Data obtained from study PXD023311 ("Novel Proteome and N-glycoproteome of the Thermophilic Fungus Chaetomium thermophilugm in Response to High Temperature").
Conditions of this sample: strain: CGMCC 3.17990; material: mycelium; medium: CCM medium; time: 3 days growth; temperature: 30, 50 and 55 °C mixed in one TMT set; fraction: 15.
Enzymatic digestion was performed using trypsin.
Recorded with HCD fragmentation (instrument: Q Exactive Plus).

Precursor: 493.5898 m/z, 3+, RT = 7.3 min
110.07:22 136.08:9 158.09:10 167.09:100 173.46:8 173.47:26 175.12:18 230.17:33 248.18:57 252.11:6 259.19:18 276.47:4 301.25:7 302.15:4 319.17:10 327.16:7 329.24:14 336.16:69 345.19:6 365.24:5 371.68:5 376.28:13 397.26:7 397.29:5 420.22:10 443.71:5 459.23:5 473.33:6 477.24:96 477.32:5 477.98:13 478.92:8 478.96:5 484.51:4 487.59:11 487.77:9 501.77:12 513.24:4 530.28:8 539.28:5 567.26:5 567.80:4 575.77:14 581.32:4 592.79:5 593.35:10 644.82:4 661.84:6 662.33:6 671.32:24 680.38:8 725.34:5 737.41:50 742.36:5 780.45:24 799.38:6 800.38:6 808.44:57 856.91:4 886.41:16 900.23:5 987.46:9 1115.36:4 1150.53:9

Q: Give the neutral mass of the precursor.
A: Neutral mass = 3 × (m/z − 1.00728) = 1477.748 Da.

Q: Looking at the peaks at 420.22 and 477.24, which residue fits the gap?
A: The residue mass of glycine (G) is 57.02, which matches the gap of 57.02.

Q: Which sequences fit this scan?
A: (+229.16)-VYTSGAH(+57.02)GTSGR (90%)

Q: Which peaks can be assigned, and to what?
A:
  477.24 y5
  336.16 y6++
  808.44 b6
  737.41 b5
  230.17 tag ion
  671.32 y6
  780.45 a6
  110.07 imm(H)
  175.12 y1
  886.41 y9
  329.24 b1
  575.77 y11++
  501.77 b7++
  487.59 precursor-H2O+++
  593.35 b3
  420.22 y4
  319.17 y3
  158.09 y1-NH3
  987.46 y10
  1150.53 y11
  136.08 imm(Y)
  680.38 b4
  530.28 b8++
  327.16 y6-H2O++
  301.25 a1
  252.11 int(H(+57.02)G)
  799.38 y8
  371.68 y7++
  443.71 y9++
  459.23 y5-H2O
  742.36 y7
  725.34 y7-NH3
  302.15 y3-NH3